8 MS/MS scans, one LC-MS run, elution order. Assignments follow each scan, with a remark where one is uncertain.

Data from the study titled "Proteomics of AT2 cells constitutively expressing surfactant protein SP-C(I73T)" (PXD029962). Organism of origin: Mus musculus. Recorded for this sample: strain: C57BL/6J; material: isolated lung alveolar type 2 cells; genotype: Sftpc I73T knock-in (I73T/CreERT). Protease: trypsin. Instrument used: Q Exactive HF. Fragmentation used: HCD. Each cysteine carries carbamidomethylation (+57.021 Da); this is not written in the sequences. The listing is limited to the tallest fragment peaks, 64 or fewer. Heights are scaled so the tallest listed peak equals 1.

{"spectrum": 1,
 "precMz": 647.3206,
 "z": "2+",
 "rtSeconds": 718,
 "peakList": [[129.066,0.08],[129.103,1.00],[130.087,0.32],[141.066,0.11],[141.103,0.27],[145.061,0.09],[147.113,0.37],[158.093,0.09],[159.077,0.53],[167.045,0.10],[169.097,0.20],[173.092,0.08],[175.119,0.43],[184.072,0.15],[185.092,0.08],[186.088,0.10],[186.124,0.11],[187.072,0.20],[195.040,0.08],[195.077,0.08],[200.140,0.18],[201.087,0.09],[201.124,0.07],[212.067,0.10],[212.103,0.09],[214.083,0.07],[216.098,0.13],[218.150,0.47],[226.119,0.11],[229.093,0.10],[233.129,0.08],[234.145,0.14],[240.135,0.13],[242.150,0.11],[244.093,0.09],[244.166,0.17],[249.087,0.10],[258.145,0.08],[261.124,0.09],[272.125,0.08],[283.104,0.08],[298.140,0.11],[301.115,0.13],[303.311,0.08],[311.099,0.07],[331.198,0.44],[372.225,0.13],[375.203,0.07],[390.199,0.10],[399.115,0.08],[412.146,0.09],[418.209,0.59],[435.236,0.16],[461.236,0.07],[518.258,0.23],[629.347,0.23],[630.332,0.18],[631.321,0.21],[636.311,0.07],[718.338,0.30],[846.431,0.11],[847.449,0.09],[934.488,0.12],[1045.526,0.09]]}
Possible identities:
1. SGSQSSTSQLPSK, 0.99
Bonds covered: 6 of 12
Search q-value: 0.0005
Protein's organism: Mus musculus
Stretches of unproven order: S1-G2, S3-Q4, S6-L10
Explained peaks: 129.103 y1-H2O, 130.087 y1-NH3, 145.061 b2, 147.113 y1, 214.083 b3-H2O, 234.145 y2, 331.198 y3, 847.449 y8, 934.488 y9, 1045.526 y10-NH3

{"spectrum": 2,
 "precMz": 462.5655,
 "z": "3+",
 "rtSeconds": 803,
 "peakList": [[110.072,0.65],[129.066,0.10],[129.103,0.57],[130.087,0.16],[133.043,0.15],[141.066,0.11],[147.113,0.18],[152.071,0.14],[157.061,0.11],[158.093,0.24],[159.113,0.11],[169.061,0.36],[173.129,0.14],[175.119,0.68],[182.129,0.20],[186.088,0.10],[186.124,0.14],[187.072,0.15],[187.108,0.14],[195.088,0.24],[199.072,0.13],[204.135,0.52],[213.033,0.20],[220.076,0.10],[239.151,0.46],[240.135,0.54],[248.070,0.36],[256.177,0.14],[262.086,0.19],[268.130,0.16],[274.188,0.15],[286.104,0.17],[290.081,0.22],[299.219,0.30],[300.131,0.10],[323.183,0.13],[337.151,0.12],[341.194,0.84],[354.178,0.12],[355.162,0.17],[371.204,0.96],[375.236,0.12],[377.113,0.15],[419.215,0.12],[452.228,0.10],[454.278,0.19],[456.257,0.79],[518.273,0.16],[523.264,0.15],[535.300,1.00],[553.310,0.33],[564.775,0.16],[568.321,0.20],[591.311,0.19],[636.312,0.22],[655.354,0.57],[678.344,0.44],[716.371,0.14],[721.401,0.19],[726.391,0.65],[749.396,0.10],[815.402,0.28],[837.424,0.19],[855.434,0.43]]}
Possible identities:
1. GSLGQQHSSESLR, 0.99
Bonds covered: 6 of 12
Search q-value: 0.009
Protein's organism: Mus musculus
Stretches of unproven order: G1-L3, G4-Q6, S9-E10, S11-L12
Explained peaks: 110.072 imm(H), 158.093 y1-NH3, 175.119 y1, 240.135 b3-H2O, 375.236 y3, 564.775 y10(2+), 591.311 y5, 678.344 y6, 815.402 y7

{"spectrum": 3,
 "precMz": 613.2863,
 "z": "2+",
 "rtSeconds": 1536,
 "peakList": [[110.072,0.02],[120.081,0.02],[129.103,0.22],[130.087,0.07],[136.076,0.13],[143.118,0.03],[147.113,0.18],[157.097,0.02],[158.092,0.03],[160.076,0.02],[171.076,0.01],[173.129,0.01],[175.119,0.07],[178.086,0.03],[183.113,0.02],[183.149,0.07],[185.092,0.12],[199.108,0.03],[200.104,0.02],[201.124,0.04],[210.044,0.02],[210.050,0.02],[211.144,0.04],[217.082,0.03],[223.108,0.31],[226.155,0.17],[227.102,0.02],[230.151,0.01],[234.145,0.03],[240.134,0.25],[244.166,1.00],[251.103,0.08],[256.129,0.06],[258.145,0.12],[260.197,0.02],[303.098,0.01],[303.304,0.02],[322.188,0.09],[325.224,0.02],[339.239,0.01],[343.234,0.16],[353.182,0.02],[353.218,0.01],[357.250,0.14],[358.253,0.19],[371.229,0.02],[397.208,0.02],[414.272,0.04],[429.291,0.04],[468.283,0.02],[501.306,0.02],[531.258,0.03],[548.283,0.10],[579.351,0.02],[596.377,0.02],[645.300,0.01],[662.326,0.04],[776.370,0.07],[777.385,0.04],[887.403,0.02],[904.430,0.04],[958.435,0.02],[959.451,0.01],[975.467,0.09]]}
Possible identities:
1. SYAQNNPEFR, 0.99
Bonds covered: 7 of 9
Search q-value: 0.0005
Protein's organism: Mus musculus
Stretches of unproven order: S1-Y2, P7-E8
Explained peaks: 120.081 imm(F), 136.076 imm(Y), 158.092 y1-NH3, 175.119 y1, 223.108 a2, 251.103 b2, 322.188 y2, 531.258 y4-NH3, 548.283 y4, 645.300 y5-NH3, 662.326 y5, 776.370 y6, 887.403 y7-NH3, 904.430 y7, 958.435 y8-NH3, 975.467 y8

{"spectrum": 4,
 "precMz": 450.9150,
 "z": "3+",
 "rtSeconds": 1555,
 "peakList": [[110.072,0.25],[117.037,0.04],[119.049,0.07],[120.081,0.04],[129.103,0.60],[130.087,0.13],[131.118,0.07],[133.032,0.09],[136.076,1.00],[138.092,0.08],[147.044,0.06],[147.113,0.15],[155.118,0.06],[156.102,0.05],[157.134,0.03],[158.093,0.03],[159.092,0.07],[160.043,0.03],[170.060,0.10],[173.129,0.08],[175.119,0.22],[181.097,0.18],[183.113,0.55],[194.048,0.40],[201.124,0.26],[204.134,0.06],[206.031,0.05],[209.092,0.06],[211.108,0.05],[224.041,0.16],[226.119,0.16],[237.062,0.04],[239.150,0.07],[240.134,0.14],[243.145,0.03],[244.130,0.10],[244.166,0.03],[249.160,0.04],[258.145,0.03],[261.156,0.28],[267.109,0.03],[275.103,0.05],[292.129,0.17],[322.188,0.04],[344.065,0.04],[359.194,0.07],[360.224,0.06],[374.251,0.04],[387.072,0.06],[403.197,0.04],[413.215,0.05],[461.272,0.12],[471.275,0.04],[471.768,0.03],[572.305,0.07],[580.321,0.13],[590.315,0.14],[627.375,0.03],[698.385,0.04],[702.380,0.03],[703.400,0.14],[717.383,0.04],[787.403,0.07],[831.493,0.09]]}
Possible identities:
1. EVYQKIETVNK, 0.99
Bonds covered: 7 of 10
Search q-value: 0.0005
Protein's organism: Mus musculus
Stretches of unproven order: E1-Q4
Explained peaks: 129.103 y1-H2O, 130.087 y1-NH3, 136.076 imm(Y), 147.113 y1, 201.124 a2, 211.108 b2-H2O, 243.145 y2-H2O, 244.130 y2-NH3, 261.156 y2, 360.224 y3, 461.272 y4, 471.275 y8-H2O(2+), 471.768 y8-NH3(2+), 572.305 y5-H2O, 590.315 y5, 703.400 y6, 831.493 y7

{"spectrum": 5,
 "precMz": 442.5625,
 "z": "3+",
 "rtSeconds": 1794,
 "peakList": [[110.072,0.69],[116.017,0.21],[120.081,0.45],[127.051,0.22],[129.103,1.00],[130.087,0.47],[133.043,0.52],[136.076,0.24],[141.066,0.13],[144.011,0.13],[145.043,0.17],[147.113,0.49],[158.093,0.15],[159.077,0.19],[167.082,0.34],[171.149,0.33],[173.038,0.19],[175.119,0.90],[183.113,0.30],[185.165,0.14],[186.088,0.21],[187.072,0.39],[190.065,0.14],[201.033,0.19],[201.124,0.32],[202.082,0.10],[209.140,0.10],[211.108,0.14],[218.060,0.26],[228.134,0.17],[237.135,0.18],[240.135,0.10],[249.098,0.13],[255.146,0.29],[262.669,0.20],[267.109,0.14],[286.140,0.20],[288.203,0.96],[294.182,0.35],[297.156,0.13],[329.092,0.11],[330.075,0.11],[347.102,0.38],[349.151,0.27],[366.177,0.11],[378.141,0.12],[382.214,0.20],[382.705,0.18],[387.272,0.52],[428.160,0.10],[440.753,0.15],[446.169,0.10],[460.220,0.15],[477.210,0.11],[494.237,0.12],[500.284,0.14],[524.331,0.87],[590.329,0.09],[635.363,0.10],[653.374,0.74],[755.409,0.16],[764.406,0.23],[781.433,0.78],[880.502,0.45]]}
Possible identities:
1. CGEVVQEHVIR, 0.99
Bonds covered: 9 of 10
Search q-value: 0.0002
Protein's organism: Mus musculus
Stretches of unproven order: C1-G2
Explained peaks: 110.072 imm(H), 133.043 a1, 158.093 y1-NH3, 159.077 int GE-CO, 175.119 y1, 187.072 int GE, 190.065 a2, 209.140 int HV-CO, 218.060 b2, 228.134 int VQ, 237.135 int HV, 249.098 int EH-H2O, 262.669 y4(2+), 267.109 int EH, 286.140 int GEV, 288.203 y2, 329.092 b3-H2O, 347.102 b3, 366.177 int EHV, 382.214 y6-H2O(2+), 382.705 y6-NH3(2+), 387.272 y3, 428.160 b4-H2O, 440.753 y7(2+), 446.169 b4, 494.237 int VQEH, 524.331 y4, 635.363 y5-H2O, 653.374 y5, 764.406 y6-NH3, 781.433 y6, 880.502 y7

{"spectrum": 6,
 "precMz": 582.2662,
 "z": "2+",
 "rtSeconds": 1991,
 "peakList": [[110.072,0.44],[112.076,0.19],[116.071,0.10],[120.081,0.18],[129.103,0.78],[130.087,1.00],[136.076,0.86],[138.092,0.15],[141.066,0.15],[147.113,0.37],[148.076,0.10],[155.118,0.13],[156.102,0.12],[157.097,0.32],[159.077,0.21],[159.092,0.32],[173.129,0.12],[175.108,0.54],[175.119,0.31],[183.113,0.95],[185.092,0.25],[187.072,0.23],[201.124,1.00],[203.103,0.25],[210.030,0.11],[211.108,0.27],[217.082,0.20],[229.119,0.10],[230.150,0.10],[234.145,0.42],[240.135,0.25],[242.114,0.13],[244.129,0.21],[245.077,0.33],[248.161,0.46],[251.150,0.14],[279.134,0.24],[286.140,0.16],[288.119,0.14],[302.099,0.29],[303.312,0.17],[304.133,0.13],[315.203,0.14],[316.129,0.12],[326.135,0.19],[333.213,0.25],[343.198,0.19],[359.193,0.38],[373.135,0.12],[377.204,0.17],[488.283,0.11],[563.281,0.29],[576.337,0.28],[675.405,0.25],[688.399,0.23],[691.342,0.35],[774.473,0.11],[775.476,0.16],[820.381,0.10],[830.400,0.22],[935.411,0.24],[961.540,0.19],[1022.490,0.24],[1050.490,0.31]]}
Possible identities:
1. EVDEGAWETK, 0.99
Bonds covered: 7 of 9
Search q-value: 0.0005
Protein's organism: Mus musculus
Stretches of unproven order: E1-V2, G5-A6
Explained peaks: 129.103 y1-H2O, 130.087 y1-NH3, 147.113 y1, 159.092 imm(W), 201.124 a2, 211.108 b2-H2O, 229.119 b2, 230.150 y2-H2O, 248.161 y2, 302.099 int DEG, 326.135 b3-H2O, 359.193 y3-H2O, 373.135 int DEGA, 377.204 y3, 563.281 y4, 691.342 y6, 820.381 y7, 935.411 y8
Likely interfering peptide: TTGEVVSGVVSK (2+), giving 203.103 b2, 234.145 y2, 333.213 y3, 576.337 y6, 675.405 y7, 774.473 y8

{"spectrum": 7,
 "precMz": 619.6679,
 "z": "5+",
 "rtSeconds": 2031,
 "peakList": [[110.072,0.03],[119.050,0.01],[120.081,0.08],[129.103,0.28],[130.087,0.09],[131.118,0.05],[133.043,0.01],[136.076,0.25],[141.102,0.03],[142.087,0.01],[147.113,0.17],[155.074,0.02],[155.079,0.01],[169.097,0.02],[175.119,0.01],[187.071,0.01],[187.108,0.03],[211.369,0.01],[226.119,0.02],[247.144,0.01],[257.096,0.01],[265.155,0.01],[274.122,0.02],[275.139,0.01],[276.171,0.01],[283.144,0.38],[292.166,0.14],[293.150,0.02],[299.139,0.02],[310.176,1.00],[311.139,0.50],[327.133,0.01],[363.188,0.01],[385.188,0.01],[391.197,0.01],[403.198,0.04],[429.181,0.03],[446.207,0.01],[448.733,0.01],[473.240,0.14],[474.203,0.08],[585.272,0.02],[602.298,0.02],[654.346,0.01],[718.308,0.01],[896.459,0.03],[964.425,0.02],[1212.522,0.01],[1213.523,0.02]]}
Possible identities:
1. LCPANYYSNKGETSCHPCDADKYSEK, 0.60
Explained peaks: 110.072 imm(H), 129.103 y1-H2O, 130.087 y1-NH3, 133.043 imm(C(cam)), 136.076 imm(Y), 147.113 y1, 274.122 b2, 363.188 y3, 385.188 y6(2+), 654.346 y5, 1212.522 y10, 1213.523 y10 M+1

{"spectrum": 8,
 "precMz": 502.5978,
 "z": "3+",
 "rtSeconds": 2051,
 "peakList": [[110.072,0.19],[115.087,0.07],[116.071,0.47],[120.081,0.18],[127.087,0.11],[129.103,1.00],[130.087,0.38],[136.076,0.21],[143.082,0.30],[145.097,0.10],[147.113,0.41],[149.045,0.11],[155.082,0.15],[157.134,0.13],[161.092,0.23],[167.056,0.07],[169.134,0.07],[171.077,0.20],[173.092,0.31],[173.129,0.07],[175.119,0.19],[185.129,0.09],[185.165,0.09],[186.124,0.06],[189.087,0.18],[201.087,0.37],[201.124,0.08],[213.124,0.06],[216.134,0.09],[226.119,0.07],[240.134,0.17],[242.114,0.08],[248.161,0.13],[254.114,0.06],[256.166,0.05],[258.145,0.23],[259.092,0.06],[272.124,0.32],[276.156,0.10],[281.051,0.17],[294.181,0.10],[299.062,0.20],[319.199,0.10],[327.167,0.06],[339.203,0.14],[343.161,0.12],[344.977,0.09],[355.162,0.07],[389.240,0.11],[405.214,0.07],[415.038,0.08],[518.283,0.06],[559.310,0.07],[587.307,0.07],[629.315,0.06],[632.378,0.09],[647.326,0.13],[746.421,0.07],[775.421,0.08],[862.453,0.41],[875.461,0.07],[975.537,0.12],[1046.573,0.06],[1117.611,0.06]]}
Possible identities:
1. STAEAAISKEELEK, 0.99
Bonds covered: 11 of 13
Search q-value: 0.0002
Protein's organism: Mus musculus
Stretches of unproven order: S1-T2, A3-E4
Explained peaks: 129.103 y1-H2O, 130.087 y1-NH3, 147.113 y1, 161.092 a2, 171.077 b2-H2O, 189.087 b2, 242.114 b3-H2O, 254.114 int AEA-H2O, 256.166 int AAI, 258.145 y2-H2O, 272.124 int AEA, 276.156 y2, 343.161 int AEAA, 389.240 y3, 518.283 y4, 559.310 y10(2+), 629.315 y5-H2O, 647.326 y5, 775.421 y6, 862.453 y7, 975.537 y8, 1046.573 y9, 1117.611 y10